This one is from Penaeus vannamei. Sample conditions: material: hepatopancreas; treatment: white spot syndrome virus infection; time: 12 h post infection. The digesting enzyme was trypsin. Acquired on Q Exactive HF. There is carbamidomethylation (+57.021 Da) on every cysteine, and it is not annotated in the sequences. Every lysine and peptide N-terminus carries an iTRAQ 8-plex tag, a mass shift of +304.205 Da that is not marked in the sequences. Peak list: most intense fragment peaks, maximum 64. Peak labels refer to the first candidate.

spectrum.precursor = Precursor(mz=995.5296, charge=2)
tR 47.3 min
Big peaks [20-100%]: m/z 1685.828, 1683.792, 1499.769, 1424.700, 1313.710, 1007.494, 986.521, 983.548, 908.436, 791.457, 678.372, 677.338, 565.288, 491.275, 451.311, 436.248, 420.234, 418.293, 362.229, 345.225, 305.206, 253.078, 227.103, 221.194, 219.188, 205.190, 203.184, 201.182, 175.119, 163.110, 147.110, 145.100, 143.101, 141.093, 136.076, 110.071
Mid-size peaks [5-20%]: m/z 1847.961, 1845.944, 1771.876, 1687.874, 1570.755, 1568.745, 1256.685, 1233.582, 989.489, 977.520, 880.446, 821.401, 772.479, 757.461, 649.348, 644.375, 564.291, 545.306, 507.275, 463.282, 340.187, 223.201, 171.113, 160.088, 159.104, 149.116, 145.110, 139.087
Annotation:
175.119  y1
345.225  y3
545.306  y5
644.375  y6
757.461  y7
983.548  y9
1256.685  y12
1313.710  y13
1499.769  y15
362.229  b1
491.275  b2
677.338  b4
821.401  b6
908.436  b7
1007.494  b8
1233.582  b10
989.489  b8-H2O
463.282  a2
649.348  a4
986.521  precursor-H2O^2
340.187  int(PEI)
Leading candidate: GEGEGSSVPEIVAEAVR
Confidence in the match: 99%
Modifications: only the fixed ones
Elemental formula: C77[13C]7H140N23[15N]O31
Calculated monoisotopic mass: 1989.0322 Da
Error: +6.3 ppm
Intensity explained: 32%
Bonds covered: 12 of 16
Organism: Penaeus vannamei
Measured neutral mass: 1989.045 Da